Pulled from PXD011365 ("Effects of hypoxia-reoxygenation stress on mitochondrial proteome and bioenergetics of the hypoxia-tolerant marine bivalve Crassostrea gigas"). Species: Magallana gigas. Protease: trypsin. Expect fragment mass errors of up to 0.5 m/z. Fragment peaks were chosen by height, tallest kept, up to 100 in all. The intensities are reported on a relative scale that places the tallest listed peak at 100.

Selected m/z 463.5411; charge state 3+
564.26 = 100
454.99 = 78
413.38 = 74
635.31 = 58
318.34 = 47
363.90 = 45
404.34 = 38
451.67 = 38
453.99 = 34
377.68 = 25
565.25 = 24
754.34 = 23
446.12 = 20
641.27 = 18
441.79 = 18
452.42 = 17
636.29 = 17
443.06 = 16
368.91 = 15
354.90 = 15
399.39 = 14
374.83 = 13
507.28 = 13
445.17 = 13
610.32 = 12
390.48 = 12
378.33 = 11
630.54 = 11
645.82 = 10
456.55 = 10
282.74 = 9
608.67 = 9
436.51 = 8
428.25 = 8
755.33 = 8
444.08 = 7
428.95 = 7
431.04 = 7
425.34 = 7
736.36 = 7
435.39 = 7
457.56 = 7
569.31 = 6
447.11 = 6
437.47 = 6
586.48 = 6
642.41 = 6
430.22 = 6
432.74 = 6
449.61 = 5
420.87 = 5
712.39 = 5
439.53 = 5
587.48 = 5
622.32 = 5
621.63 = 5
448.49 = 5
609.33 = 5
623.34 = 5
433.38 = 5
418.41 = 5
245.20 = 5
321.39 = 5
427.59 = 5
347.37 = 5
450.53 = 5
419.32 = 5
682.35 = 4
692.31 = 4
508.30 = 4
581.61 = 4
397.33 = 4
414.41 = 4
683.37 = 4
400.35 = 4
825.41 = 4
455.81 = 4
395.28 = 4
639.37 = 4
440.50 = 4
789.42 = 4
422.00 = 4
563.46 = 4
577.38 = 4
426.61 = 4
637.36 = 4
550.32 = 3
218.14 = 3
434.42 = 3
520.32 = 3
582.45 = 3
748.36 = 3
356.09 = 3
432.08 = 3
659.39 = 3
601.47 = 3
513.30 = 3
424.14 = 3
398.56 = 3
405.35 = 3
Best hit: DGTHTEIAGC(cam)EAK
Probability correct: 99%
Mods: carbamidomethylation on C10 | Chemical formula: C55H89N17O23S | Theoretical neutral mass: 1387.6038 Da | Matched intensity: 45% | Bond coverage: 6 of 12 | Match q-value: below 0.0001 | Neutral mass: 1387.601 Da
Annotation: y2 (218.14), y4 (507.28), y5 (564.26), y5 2+ (282.74), y6 (635.31), y6 2+ (318.34), y7 (748.36), y7 2+ (374.83), y11 2+ (608.67), b6 (641.27), b7 (754.34), b7 2+ (377.68), b8 (825.41), b8 2+ (413.38), b9 2+ (441.79), b7-H2O 2+ (368.91), b8-H2O 2+ (404.34), y4 M+1 (508.30), y5 M+1 (565.25), y6 M+1 (636.29), b6 M+1 (642.41), b7 M+1 (755.33)